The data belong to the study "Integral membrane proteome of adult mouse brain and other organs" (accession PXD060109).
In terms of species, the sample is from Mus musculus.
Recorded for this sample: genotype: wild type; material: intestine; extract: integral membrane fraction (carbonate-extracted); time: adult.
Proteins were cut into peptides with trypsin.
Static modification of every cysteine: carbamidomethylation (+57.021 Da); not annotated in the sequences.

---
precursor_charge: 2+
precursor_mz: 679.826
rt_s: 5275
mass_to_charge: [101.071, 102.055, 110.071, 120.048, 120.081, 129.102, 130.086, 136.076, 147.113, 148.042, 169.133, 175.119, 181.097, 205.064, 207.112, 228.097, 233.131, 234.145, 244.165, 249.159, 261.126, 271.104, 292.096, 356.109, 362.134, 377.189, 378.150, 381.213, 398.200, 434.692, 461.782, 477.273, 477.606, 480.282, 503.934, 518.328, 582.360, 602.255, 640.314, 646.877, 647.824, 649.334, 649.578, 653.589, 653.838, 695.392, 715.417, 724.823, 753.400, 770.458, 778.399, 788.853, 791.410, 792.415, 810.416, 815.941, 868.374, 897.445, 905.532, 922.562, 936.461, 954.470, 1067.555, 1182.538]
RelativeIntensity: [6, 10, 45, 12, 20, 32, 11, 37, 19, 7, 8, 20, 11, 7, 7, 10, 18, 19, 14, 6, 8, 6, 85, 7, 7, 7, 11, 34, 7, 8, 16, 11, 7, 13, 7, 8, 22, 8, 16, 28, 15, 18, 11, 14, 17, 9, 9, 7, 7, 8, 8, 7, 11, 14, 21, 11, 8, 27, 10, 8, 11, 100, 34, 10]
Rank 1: SGM(ox)IGSGLCVFSK (high, 99%)
Calculated mass: 1357.6370 Da
Bonds covered: 10 of 12
Precursor neutral mass: 1357.637 Da
Order not shown by the fragments: S1-M3
Peak assignments: 147.113: y_1; 234.145: y_2; 381.213: y_3; 480.282: y_4; 640.314: y_5; 753.400: y_6; 810.416: y_7; 897.445: y_8; 954.470: y_9; 1067.555: y_10; 292.096: b_3; 129.102: y_1-H2O; 130.086: y_1-NH3; 936.461: y_9-H2O; 228.097: b_3-CH4SO; 398.200: b_5-CH4SO; 647.824: precursor-CH4SO^2; 205.064: int GM(ox); 233.131: int M(ox)I-CO; 261.126: int M(ox)I; 120.081: imm F